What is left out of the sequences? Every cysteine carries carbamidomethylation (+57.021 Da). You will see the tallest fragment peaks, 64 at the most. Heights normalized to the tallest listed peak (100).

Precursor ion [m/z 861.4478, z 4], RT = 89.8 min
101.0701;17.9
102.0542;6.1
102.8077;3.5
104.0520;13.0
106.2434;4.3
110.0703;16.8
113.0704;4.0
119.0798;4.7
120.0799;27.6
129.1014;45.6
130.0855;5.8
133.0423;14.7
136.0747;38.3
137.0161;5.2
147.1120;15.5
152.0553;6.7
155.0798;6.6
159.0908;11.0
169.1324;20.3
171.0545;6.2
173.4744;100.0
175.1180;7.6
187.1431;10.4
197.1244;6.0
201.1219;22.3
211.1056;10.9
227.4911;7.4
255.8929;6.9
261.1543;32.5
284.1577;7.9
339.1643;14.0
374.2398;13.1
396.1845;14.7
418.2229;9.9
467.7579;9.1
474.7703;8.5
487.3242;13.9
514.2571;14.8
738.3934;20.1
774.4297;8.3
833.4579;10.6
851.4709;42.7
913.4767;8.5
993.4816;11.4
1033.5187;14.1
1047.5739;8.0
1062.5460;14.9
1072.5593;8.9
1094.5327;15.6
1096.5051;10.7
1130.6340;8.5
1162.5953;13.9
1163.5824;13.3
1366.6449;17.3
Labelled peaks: 147.1120 [y(1)]; 261.1543 [y(2)]; 374.2398 [y(3)]; 487.3242 [y(4)]; 833.4579 [y(7)]; 993.4816 [y(8)]; 1094.5327 [y(9)]; 738.3934 [b(6)]; 851.4709 [b(7)]; 474.7703 [b(8)^2+]; 1033.5187 [b(18)^2+]; 129.1014 [y(1)-H2O]; 130.0855 [y(1)-NH3]; 284.1577 [int(PVS)]; 102.0542 [imm. E]; 104.0520 [imm. M]; 110.0703 [imm. H]; 133.0423 [imm. C(cam)]
Shortlist:
1. LKDHMLIPVSMSELEKVDGLLTCCSVLINK (90%)
Mods: only the fixed ones | Mass error: -3.6 ppm | Bond coverage: 11 of 29 | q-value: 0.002 | Source protein: N(G),N(G)-dimethylarginine dimethylaminohydrolase 1 (DDAH1, O94760) | Protein positions: 252-281 | Neutral mass: 3441.762 Da

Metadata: Sample from Homo sapiens. Recorded for this sample: material: brain, cerebellar vermis; hemisphere: left; extract: TiO2 phosphopeptide enrichment. Peptides were produced with trypsin as the protease. Run on Orbitrap Fusion, fragmented with HCD.